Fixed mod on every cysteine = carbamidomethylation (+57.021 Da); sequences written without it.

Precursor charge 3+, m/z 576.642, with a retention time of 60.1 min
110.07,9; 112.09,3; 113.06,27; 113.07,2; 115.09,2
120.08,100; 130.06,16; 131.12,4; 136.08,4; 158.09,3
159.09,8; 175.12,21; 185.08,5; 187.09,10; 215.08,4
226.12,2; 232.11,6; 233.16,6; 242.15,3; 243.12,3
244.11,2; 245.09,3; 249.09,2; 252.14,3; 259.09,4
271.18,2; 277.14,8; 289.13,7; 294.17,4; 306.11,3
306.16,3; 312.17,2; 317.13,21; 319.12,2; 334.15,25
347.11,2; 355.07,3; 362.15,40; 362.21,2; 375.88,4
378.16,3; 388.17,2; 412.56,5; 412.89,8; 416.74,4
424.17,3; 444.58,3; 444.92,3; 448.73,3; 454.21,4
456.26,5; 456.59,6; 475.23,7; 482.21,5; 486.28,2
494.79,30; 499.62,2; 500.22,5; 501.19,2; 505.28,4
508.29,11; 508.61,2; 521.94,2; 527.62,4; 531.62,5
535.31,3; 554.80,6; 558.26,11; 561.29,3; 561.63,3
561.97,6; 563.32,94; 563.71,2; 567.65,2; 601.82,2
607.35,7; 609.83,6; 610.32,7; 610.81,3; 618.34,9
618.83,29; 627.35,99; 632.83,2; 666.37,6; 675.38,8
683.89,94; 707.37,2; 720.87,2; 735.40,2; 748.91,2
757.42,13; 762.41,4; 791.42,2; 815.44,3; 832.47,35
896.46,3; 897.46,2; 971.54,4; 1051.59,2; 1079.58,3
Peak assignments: 175.12 y1; 508.29 y4; 607.35 y5; 832.47 y7; 416.74 y7^2+; 494.79 y8^2+; 563.32 y9^2+; 627.35 y10^2+; 683.89 y11^2+; 456.26 y11^3+; 757.42 y12^2+; 505.28 y12^3+; 215.08 b1; 362.15 b2; 475.23 b3; 448.73 b6^2+; 561.29 b8^2+; 610.81 b9^2+; 158.09 y1-NH3; 271.18 y2-NH3; 815.44 y7-NH3; 971.54 y8-NH3; 486.28 y8-NH3^2+; 554.80 y9-NH3^2+; 618.83 y10-NH3^2+; 675.38 y11-NH3^2+; 748.91 y12-NH3^2+; 601.82 b9-H2O^2+; 187.09 a1; 334.15 a2; 226.12 internal PQ; 242.15 internal LQ; 294.17 internal HR; 535.31 internal LQHR; 110.07 Imm-H; 112.09 Imm-R-NH3; 120.08 Imm-F; 136.08 Imm-Y; 159.09 Imm-W; 456.59 y11^3+ 13C
Candidate: (+27.99)-WFLQHRPQVGYIR
Reliability: fairly high
Formula: C82H118N24O18; Calculated mass: 1726.9056 Da; Matched intensity: 72%; Cleavages seen: 9 of 12

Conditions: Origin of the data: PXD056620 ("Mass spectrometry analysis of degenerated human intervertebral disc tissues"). Source species: Homo sapiens. Sample conditions: material: intervertebral disc; clinical group: degenerative disc disease. Digestion of the proteins employed trypsin. MS2 spectra: HCD, acquired on Q Exactive HF.